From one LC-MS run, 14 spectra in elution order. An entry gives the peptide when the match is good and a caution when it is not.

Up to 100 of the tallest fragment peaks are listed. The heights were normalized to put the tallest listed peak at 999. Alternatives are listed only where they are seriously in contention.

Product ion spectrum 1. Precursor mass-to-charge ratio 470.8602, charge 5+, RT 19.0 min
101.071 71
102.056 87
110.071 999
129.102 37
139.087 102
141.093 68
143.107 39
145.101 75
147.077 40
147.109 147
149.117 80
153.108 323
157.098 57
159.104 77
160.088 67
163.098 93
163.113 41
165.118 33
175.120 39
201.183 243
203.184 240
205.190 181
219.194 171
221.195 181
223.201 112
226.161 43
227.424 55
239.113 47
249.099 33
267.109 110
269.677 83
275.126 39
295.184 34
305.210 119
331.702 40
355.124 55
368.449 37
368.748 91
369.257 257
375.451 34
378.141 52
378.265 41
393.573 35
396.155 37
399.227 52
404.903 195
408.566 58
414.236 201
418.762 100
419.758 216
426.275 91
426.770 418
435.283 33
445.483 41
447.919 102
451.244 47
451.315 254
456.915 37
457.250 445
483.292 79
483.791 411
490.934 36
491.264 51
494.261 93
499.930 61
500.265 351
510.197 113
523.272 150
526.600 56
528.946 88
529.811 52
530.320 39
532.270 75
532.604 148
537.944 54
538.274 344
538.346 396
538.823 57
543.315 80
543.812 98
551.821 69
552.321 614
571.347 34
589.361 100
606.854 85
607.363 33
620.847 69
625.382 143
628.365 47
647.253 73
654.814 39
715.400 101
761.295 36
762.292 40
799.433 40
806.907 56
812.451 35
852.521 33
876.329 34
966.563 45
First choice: (+304.21)-K(+304.21)N(+0.98)NHHEENISSK(+304.21)
Confidence in the match: fairly confident
Lower-ranked matches: (+304.21)-K(+304.21)NN(+0.98)HHEENISSK(+304.21) (doubtful)
Modifications: an iTRAQ 8-plex tag on the N-terminus, an iTRAQ 8-plex tag on K1, deamidation on N2 and an iTRAQ 8-plex tag on K12; Bonds covered: 11 of 11
Identified fragments (first sequence): [(102.056, "immonium E"), (110.071, "immonium H"), (226.161, "y1++"), (239.113, "internal HE-CO"), (249.099, "internal HE-H2O"), (267.109, "internal HE"), (269.677, "y2++"), (305.210, "cleaved tag"), (369.257, "b1++"), (414.236, "b5+++"), (426.770, "b2++"), (451.315, "y1+"), (457.250, "b6+++"), (483.791, "b3++"), (500.265, "b7+++"), (538.274, "b8+++"), (538.346, "y2+"), (543.315, "b4-H2O++"), (543.812, "b4-NH3++"), (552.321, "b4++"), (607.363, "y3-H2O+"), (620.847, "b5++"), (625.382, "y3+"), (806.907, "b8++")]

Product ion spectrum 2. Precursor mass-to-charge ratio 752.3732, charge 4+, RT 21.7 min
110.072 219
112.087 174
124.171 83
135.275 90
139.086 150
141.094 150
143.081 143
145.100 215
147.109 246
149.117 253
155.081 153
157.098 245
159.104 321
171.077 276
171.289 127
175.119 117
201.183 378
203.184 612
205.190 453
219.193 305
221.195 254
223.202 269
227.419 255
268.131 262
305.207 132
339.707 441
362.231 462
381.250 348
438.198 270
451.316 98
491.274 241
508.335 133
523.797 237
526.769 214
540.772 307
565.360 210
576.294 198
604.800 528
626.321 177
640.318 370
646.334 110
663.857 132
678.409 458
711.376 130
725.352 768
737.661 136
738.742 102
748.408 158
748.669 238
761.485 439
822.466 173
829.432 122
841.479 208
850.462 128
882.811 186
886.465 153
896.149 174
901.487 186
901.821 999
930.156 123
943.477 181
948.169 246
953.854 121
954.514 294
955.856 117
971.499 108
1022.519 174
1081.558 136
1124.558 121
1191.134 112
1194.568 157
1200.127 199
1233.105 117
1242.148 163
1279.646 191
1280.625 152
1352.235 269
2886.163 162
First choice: (+304.21)-GEP(+15.99)GPQGHAGAP(+15.99)GPP(+15.99)GPP(+15.99)GSNGSP(+15.99)GGK(+304.21)
Confidence in the match: tentative
Identified fragments: [(110.072, "immonium H"), (268.131, "internal P(+15.99)GP"), (339.707, "y4++"), (362.231, "b1+"), (438.198, "internal P(+15.99)GPP(+15.99)G"), (451.316, "y1+"), (491.274, "b2+"), (508.335, "y2+"), (540.772, "b8++"), (565.360, "y3+"), (576.294, "b9++"), (604.800, "b10++"), (640.318, "b11++"), (678.409, "y4+"), (725.352, "b13++"), (748.408, "y5-NH3+"), (822.466, "y6+"), (886.465, "b6+"), (943.477, "b7+"), (1279.646, "b11+")]

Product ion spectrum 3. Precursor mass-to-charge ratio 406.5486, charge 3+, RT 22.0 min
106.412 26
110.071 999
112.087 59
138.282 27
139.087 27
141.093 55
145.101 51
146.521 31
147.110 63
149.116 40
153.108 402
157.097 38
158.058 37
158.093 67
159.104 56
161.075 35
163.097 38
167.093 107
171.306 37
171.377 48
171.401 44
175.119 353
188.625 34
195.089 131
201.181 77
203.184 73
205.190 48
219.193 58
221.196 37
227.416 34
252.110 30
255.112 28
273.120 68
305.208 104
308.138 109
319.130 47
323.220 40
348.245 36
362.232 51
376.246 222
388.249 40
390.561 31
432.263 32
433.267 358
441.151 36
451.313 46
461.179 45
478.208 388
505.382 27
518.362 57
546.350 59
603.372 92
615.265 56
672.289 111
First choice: (+304.21)-AGLGHGMDR
Confidence in the match: confident
Modifications: an iTRAQ 8-plex tag on the N-terminus; Bonds covered: 6 of 8
Identified fragments: [(110.071, "immonium H"), (112.087, "immonium R-NH3"), (158.093, "y1-NH3+"), (167.093, "internal GH-CO"), (175.119, "y1+"), (195.089, "internal GH"), (252.110, "internal GHG"), (273.120, "y2-NH3+"), (308.138, "y5++"), (376.246, "b1+"), (433.267, "b2+"), (441.151, "internal HGMD"), (461.179, "y4-NH3+"), (478.208, "y4+"), (518.362, "a3+"), (546.350, "b3+"), (603.372, "b4+"), (615.265, "y5+"), (672.289, "y6+")]

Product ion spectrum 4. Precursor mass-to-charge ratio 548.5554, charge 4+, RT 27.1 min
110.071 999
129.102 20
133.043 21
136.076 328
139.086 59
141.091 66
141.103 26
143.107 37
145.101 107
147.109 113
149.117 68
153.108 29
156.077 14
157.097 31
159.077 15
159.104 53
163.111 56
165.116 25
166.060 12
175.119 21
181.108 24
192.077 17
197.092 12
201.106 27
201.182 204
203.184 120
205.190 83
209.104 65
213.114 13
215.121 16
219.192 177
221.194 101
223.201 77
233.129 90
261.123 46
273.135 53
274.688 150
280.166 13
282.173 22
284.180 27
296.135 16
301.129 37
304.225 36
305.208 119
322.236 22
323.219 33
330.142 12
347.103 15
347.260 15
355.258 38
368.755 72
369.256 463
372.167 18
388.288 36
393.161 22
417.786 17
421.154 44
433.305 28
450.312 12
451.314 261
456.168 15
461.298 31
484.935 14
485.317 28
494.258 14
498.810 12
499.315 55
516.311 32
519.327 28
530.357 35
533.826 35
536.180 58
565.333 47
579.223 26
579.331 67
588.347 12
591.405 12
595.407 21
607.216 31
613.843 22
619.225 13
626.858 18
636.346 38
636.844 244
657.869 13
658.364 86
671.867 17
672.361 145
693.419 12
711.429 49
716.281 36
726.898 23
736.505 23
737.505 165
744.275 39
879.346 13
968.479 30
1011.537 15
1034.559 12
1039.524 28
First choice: (+304.21)-K(+304.21)PYC(+57.02)N(+0.98)AHYPK(+304.21)
Confidence in the match: confident
Modifications: an iTRAQ 8-plex tag on the N-terminus, an iTRAQ 8-plex tag on K1, carbamidomethylation on C4, deamidation on N5 and an iTRAQ 8-plex tag on K10; Bonds covered: 9 of 9
Identified fragments: [(110.071, "immonium H"), (133.043, "immonium C(cam)"), (136.076, "immonium Y"), (181.108, "internal AH-CO"), (209.104, "internal AH"), (233.129, "internal PY-CO"), (261.123, "internal PY"), (273.135, "internal HY-CO"), (274.688, "y2++"), (301.129, "internal HY"), (305.208, "cleaved tag"), (369.256, "b1++"), (372.167, "internal AHY"), (417.786, "b2++"), (421.154, "internal PYC(+57.02)"), (433.305, "y1-H2O+"), (451.314, "y1+"), (494.258, "b7+++"), (499.315, "b3++"), (530.357, "y2-H2O+"), (536.180, "internal PYC(+57.02)N(+0.98)"), (579.331, "b4++"), (607.216, "internal PYC(+57.02)N(+0.98)A"), (636.844, "b5++"), (672.361, "b6++"), (693.419, "y3-H2O+"), (711.429, "y3+"), (737.505, "b1+"), (744.275, "internal PYC(+57.02)N(+0.98)AH"), (1034.559, "y6+")]

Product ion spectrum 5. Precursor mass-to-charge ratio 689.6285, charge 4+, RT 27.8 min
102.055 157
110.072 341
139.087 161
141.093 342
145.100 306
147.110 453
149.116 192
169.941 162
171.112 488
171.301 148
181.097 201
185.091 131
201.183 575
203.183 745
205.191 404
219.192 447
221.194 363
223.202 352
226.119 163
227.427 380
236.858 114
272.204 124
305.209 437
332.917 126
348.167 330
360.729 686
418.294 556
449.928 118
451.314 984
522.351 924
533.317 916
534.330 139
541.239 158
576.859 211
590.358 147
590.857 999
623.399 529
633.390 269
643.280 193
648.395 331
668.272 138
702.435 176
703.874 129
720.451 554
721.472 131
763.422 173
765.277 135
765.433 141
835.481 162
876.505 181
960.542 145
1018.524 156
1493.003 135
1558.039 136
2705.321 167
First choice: (+304.21)-LN(+0.98)GSAK(+304.21)PQGSGNEADPTAK(+304.21)
Confidence in the match: fairly confident
Modifications: an iTRAQ 8-plex tag on the N-terminus, deamidation on N2, an iTRAQ 8-plex tag on K6 and an iTRAQ 8-plex tag on K19; Bonds covered: 8 of 18
Identified fragments: [(102.055, "immonium E"), (305.209, "cleaved tag"), (360.729, "y4++"), (418.294, "b1+"), (451.314, "y1+"), (522.351, "y2+"), (533.317, "b2+"), (590.857, "b6++"), (623.399, "y3+"), (648.395, "internal GSAK(+304.21)"), (702.435, "y4-H2O+"), (720.451, "y4+"), (835.481, "y5+"), (1018.524, "b15++")]

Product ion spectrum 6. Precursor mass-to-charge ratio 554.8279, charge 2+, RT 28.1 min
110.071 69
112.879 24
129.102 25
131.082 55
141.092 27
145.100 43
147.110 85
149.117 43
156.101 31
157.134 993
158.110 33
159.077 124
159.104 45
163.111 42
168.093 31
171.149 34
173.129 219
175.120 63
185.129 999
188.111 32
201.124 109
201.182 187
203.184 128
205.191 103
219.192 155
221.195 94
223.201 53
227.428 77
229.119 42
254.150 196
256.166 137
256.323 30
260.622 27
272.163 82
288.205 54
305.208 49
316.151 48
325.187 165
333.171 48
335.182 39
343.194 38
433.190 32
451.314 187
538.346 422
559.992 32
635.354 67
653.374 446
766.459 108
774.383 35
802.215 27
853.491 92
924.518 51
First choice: ALASIDSK(+304.21)
Confidence in the match: confident
Modifications: an iTRAQ 8-plex tag on K8; Bonds covered: 6 of 7
Identified fragments: [(131.082, "internal AS-CO"), (157.134, "a2+"), (159.077, "internal AS"), (173.129, "internal SI-CO"), (185.129, "b2+"), (201.124, "internal SI"), (229.119, "internal ID"), (256.166, "b3+"), (316.151, "internal SID"), (325.187, "b4-H2O+"), (343.194, "b4+"), (451.314, "y1+"), (538.346, "y2+"), (635.354, "y3-H2O+"), (653.374, "y3+"), (766.459, "y4+"), (853.491, "y5+"), (924.518, "y6+")]

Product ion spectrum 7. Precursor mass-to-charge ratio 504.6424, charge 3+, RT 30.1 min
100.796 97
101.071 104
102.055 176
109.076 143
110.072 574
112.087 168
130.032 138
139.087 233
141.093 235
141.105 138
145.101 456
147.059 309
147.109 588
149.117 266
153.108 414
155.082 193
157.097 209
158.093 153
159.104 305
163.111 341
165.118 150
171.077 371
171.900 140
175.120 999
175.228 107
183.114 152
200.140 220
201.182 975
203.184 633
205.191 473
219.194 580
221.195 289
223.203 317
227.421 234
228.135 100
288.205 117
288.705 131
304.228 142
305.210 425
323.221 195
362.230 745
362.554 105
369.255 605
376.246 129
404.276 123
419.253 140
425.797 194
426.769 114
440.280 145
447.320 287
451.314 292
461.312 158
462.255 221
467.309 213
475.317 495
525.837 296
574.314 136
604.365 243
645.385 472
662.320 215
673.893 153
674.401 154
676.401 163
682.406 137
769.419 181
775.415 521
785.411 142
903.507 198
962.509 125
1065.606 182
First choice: (+304.21)-K(+304.21)LAEC(+71.04)IR
Confidence in the match: fairly confident
Modifications: an iTRAQ 8-plex tag on the N-terminus, an iTRAQ 8-plex tag on K1 and propionamide on C5; Bonds covered: 6 of 6
Identified fragments: [(102.055, "immonium E"), (112.087, "immonium R-NH3"), (158.093, "y1-NH3+"), (175.120, "y1+"), (288.205, "y2+"), (305.210, "cleaved tag"), (369.255, "b1++"), (425.797, "b2++"), (461.312, "b3++"), (462.255, "y3+"), (525.837, "b4++"), (662.320, "y5+"), (775.415, "y6+")]

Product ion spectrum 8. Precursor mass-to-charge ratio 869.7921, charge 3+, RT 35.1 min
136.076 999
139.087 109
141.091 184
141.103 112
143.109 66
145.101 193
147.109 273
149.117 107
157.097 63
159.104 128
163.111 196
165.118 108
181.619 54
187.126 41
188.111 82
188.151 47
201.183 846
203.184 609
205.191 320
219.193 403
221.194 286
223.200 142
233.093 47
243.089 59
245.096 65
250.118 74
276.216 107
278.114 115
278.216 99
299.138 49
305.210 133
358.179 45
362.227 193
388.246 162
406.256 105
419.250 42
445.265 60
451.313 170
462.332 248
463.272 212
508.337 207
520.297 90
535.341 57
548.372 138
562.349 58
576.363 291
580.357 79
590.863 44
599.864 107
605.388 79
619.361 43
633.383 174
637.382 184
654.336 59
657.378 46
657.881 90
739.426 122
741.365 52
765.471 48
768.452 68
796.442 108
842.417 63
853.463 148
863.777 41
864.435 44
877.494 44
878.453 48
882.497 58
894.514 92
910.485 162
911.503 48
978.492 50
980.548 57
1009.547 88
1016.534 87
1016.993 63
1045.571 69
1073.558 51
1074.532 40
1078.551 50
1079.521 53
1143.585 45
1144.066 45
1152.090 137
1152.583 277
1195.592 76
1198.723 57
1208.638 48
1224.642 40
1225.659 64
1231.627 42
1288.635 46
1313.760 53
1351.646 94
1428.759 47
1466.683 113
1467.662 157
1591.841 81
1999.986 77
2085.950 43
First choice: (+304.21)-TGLYNYYDDEK(+304.21)E(+57.02)K(+304.21)
Confidence in the match: tentative
Lower-ranked matches: (+304.21)-TGLYNYYDDE(+57.02)K(+304.21)EK(+304.21) (doubtful)
Identified fragments (first sequence): [(136.076, "immonium Y"), (305.210, "cleaved tag"), (406.256, "b1+"), (445.265, "b2-H2O+"), (451.313, "y1+"), (535.341, "y3++"), (548.372, "a3+"), (576.363, "b3+"), (590.863, "y4-H2O++"), (599.864, "y4++"), (619.361, "y2-H2O+"), (637.382, "y2+"), (657.378, "y5++"), (739.426, "b4+"), (853.463, "b5+"), (863.777, "parent-H2O+++"), (1016.534, "b6+"), (1198.723, "y4+"), (1313.760, "y5+"), (1428.759, "y6+"), (1591.841, "y7+")]

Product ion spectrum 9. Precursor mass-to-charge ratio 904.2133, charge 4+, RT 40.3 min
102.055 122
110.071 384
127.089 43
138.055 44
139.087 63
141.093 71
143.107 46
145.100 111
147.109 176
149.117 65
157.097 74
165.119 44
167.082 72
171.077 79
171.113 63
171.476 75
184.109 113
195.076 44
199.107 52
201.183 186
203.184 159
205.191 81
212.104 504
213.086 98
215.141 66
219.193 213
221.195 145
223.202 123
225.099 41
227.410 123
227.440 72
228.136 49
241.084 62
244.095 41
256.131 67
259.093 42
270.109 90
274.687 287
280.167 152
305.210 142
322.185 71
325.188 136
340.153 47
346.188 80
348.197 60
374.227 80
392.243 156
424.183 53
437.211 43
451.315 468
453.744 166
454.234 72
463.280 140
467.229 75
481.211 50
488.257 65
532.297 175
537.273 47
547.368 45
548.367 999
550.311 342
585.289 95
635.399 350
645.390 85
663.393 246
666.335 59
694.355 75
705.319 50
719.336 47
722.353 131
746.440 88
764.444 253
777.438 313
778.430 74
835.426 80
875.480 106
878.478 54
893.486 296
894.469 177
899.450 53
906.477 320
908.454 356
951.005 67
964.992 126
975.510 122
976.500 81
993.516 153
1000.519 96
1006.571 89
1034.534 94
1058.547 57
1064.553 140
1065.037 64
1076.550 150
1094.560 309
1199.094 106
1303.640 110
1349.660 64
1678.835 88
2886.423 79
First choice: (+304.21)-SASLNESTPTGITDHIAQGPDPNIEESPK(+304.21)
Confidence in the match: confident
Modifications: an iTRAQ 8-plex tag on the N-terminus and an iTRAQ 8-plex tag on K29; Bonds covered: 22 of 28
Identified fragments: [(102.055, "immonium E"), (110.071, "immonium H"), (171.113, "internal GI"), (184.109, "internal PN-CO"), (199.107, "internal TP"), (212.104, "internal PN"), (213.086, "internal PD"), (256.131, "internal PTG"), (259.093, "internal EE"), (270.109, "internal GPD"), (274.687, "y2++"), (305.210, "cleaved tag"), (322.185, "internal HIA"), (325.188, "internal PNI"), (392.243, "b1+"), (424.183, "internal PDPN"), (437.211, "internal DHIA"), (451.315, "y1+"), (463.280, "b2+"), (532.297, "b3-H2O+"), (548.367, "y2+"), (550.311, "b3+"), (585.289, "internal PTGITD"), (635.399, "y3+"), (645.390, "b4-H2O+"), (663.393, "b4+"), (746.440, "y4-H2O+"), (764.444, "y4+"), (777.438, "b5+"), (875.480, "y5-H2O+"), (893.486, "y5+"), (899.450, "b15-H2O++"), (906.477, "b6+"), (908.454, "b15++"), (964.992, "b16++"), (975.510, "b7-H2O+"), (976.500, "b7-NH3+"), (993.516, "b7+"), (1000.519, "b17++"), (1006.571, "y6+"), (1064.553, "b18++"), (1076.550, "y17++"), (1094.560, "b8+"), (1199.094, "b21++"), (1349.660, "b11+"), (1678.835, "b14+")]

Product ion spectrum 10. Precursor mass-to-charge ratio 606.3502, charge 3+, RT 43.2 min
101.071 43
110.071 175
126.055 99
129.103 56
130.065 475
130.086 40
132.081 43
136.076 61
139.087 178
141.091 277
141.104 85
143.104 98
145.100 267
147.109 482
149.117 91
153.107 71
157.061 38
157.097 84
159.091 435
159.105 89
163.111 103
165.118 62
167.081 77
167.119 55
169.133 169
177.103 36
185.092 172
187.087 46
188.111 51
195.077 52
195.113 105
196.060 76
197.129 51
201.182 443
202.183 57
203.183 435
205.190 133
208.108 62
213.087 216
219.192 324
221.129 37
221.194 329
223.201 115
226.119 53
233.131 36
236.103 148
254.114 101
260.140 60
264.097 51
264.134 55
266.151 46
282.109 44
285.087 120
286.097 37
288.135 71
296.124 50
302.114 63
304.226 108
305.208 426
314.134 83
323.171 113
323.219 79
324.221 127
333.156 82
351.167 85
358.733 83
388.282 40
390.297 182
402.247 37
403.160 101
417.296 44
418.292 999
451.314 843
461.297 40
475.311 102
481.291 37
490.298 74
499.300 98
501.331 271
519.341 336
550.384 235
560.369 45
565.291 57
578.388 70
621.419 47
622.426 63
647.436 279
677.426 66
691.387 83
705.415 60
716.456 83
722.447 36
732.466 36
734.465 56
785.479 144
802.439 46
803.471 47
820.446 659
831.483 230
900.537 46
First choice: (+304.21)-ITWDPPS(-18.01)SPVK(+304.21)
Confidence in the match: tentative
Lower-ranked matches: (+304.21)-ITWDPPSS(-18.01)PVK(+304.21) (doubtful)
Identified fragments (first sequence): [(159.091, "immonium W"), (264.134, "internal PPS(-18.01)"), (305.208, "cleaved tag"), (324.221, "y3++"), (358.733, "y4-H2O++"), (390.297, "a1+"), (402.247, "y5++"), (403.160, "internal TWD"), (418.292, "b1+"), (451.314, "y1+"), (490.298, "y7-H2O++"), (499.300, "y7++"), (501.331, "b2-H2O+"), (519.341, "b2+"), (550.384, "y2+"), (647.436, "y3+"), (677.426, "a3+"), (705.415, "b3+"), (716.456, "y4-H2O+"), (734.465, "y4+"), (785.479, "y5-H2O+"), (802.439, "b4-H2O+"), (820.446, "b4+"), (900.537, "y6+")]

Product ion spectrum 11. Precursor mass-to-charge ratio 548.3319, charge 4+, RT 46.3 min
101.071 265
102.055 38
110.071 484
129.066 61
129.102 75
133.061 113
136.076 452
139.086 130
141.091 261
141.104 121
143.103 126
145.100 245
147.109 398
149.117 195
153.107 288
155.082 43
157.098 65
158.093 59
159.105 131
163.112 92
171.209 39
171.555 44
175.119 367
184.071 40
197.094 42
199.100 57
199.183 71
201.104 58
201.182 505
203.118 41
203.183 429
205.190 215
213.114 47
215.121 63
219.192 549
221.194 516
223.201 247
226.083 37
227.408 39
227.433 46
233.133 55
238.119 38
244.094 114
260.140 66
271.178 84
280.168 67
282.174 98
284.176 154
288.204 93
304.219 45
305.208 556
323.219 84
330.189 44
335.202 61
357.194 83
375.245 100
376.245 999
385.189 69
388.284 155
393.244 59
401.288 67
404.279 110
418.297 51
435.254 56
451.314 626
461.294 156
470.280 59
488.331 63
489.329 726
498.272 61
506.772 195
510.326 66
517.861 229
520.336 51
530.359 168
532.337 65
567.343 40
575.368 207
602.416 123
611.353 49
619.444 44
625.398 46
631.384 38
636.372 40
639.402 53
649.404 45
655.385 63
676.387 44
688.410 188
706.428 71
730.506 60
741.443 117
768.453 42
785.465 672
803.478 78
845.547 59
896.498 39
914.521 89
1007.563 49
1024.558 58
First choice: no peptide assigned

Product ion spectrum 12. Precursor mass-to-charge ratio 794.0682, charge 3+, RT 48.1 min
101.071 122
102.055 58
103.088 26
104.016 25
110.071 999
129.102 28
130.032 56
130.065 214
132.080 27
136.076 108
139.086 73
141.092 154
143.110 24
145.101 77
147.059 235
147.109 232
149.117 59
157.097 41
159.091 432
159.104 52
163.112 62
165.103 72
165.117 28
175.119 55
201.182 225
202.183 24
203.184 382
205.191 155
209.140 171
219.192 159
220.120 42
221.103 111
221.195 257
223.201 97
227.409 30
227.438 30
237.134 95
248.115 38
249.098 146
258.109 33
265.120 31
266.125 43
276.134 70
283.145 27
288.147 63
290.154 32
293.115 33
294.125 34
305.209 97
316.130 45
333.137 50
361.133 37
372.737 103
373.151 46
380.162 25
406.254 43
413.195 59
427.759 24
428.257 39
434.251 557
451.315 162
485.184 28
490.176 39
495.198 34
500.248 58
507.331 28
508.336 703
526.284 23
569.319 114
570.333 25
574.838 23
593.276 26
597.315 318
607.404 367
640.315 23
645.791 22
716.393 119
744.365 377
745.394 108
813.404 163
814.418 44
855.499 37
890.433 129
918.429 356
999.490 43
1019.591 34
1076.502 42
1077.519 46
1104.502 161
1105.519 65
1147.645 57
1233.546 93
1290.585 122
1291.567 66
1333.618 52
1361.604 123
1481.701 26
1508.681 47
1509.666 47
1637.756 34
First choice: (+304.21)-EYFC(+71.04)WEGAFQHVGK(+304.21)
Confidence in the match: leaning
Identified fragments: [(101.071, "immonium Q"), (102.055, "immonium E"), (110.071, "immonium H"), (129.102, "internal VG-CO"), (136.076, "immonium Y"), (157.097, "internal VG"), (159.091, "immonium W"), (209.140, "internal HV-CO"), (237.134, "internal HV"), (258.109, "internal EGA"), (266.125, "internal QH"), (276.134, "internal FQ"), (305.209, "cleaved tag"), (333.137, "internal C(+71.04)W-CO"), (361.133, "internal C(+71.04)W"), (372.737, "y4++"), (373.151, "internal WEG"), (406.254, "a1+"), (434.251, "b1+"), (451.315, "y1+"), (485.184, "internal YFC(+71.04)"), (508.336, "y2+"), (569.319, "a2+"), (597.315, "b2+"), (607.404, "y3+"), (716.393, "a3+"), (855.499, "y5-NH3+"), (890.433, "a4+"), (918.429, "b4+"), (1019.591, "y6+"), (1104.502, "b5+"), (1147.645, "y8+"), (1233.546, "b6+"), (1333.618, "a8+"), (1361.604, "b8+"), (1508.681, "b9+")]

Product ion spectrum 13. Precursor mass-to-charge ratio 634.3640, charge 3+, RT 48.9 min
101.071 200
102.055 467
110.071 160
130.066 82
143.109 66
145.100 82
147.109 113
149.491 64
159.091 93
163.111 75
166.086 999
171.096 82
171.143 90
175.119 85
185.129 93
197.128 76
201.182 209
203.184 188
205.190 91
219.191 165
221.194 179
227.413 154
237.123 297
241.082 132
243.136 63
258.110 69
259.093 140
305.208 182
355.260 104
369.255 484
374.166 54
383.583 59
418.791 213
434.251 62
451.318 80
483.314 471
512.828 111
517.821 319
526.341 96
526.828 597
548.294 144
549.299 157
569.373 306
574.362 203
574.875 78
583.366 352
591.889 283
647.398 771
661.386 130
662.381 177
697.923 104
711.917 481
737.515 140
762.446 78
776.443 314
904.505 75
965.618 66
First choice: (+304.21)-K(+304.21)VESLQEEIAF
Confidence in the match: confident
Modifications: an iTRAQ 8-plex tag on the N-terminus and an iTRAQ 8-plex tag on K1; Bonds covered: 10 of 10; Species: Capra hircus
Identified fragments: [(101.071, "immonium Q"), (102.055, "immonium E"), (166.086, "y1+"), (185.129, "internal IA"), (237.123, "y2+"), (241.082, "internal EE-H2O"), (259.093, "internal EE"), (305.208, "cleaved tag"), (369.255, "b1++"), (418.791, "b2++"), (483.314, "b3++"), (517.821, "b4-H2O++"), (526.828, "b4++"), (574.362, "b5-H2O++"), (583.366, "b5++"), (647.398, "b6++"), (711.917, "b7++"), (737.515, "b1+"), (776.443, "b8++"), (965.618, "b3+")]

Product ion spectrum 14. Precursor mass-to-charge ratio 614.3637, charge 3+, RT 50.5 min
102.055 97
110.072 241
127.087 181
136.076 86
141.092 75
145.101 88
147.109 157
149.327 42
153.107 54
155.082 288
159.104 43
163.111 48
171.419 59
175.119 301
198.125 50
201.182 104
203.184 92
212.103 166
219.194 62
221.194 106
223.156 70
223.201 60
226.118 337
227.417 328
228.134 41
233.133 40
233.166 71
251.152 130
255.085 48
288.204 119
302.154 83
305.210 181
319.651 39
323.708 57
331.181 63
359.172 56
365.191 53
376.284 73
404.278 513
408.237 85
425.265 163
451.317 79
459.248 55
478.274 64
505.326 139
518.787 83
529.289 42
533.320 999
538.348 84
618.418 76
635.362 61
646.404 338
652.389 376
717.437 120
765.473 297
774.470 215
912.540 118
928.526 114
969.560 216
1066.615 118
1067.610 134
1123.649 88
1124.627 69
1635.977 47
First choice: (+304.21)-VEIAGPGFINIHLR isolated at M+1
Confidence in the match: confident
Modifications: an iTRAQ 8-plex tag on the N-terminus; Bonds covered: 13 of 13
Identified fragments: [(102.055, "immonium E"), (110.072, "immonium H"), (127.087, "internal GP-CO"), (155.082, "internal GP"), (175.119, "y1+"), (212.103, "internal GPG"), (223.156, "internal IH-CO"), (226.118, "internal AGP"), (228.134, "internal IN"), (251.152, "internal IH"), (288.204, "y2+"), (305.210, "cleaved tag"), (359.172, "internal GPGF"), (365.191, "internal NIH"), (376.284, "a1+"), (404.278, "b1+"), (408.237, "y3-NH3+"), (425.265, "y3+"), (478.274, "internal INIH"), (505.326, "a2+"), (533.320, "b2+"), (538.348, "y4+"), (618.418, "a3+"), (635.362, "y5-NH3+"), (646.404, "b3+"), (652.389, "y5+"), (717.437, "b4+"), (765.473, "y6+"), (774.470, "b5+"), (912.540, "y7+"), (928.526, "b7+"), (969.560, "y8+"), (1066.615, "y9+"), (1067.610, "y9+ isotope"), (1123.649, "y10+")]

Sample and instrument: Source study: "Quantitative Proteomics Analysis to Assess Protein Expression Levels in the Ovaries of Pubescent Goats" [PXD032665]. The sample was obtained from Capra hircus. Sample details: strain: Anhui white goat; material: ovary; itraq mix: prepubertal and pubertal ovaries. Digestion: trypsin. Recorded on Q Exactive HF.